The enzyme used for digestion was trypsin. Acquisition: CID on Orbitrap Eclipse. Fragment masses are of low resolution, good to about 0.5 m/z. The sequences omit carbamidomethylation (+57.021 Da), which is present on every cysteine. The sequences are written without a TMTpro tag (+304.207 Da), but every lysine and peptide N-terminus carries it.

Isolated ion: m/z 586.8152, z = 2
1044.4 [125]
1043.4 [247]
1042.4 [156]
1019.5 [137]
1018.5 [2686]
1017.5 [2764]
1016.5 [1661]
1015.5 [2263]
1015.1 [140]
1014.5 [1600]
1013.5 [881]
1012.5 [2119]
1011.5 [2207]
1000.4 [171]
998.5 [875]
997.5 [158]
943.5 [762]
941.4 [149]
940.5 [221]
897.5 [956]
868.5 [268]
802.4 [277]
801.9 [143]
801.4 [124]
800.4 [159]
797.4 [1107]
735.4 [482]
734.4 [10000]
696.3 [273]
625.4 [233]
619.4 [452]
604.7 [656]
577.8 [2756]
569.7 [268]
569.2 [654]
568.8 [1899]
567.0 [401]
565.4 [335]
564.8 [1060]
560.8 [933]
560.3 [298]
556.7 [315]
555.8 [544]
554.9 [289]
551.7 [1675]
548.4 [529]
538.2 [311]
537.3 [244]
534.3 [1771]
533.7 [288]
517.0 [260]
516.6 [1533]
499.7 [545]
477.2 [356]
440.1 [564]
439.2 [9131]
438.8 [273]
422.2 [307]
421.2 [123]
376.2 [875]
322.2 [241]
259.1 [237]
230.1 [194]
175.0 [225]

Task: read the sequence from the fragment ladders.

Precursor m/z 586.8152 at 2+ works out to 1171.616 Da neutral mass.

The y series goes from the C-terminus, and its starting value is water plus a proton (19.018):
y1 175.0: +156.0 = R
y3 439.2: +264.2 = a gap that fits T + Y (order open)
y 625.4: +186.2 = a gap that fits W, or A + D, or E + G, or S + V (order open)
y 696.3: +70.9 = A
y 797.4: +101.1 = T
From the final y ion to the whole peptide (MH+): 375.2 = A with the terminal +304.21

Stepping through the b ions from the N-terminus, beginning from a proton (1.007):
b1 376.2: +375.2 = A with the terminal +304.21
b2 477.2: +101.0 = T
b3 548.4: +71.2 = A
b4 619.4: +71.0 = A
b5 734.4: +115.0 = D
b6 897.5: +163.1 = Y
b7 998.5: +101.0 = T
The whole peptide (MH+ - H2O) lies 156.1 above the last b ion, matching R

The peptide ATAADYTR is the match, with a theoretical mass of 1171.616 Da.

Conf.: 0.99
Assignments:
y1	175.0
y2-NH3	259.1
b1	376.2
y3-H2O	421.2
y3-NH3	422.2
y3	439.2
y3 13C	440.1
b2	477.2
y4-NH3	537.3
b3	548.4
prec-H2O 2+	577.8
b4	619.4
y5	625.4
y6	696.3
b5	734.4
b5 13C	735.4
y7	797.4
b6	897.5
b7	998.5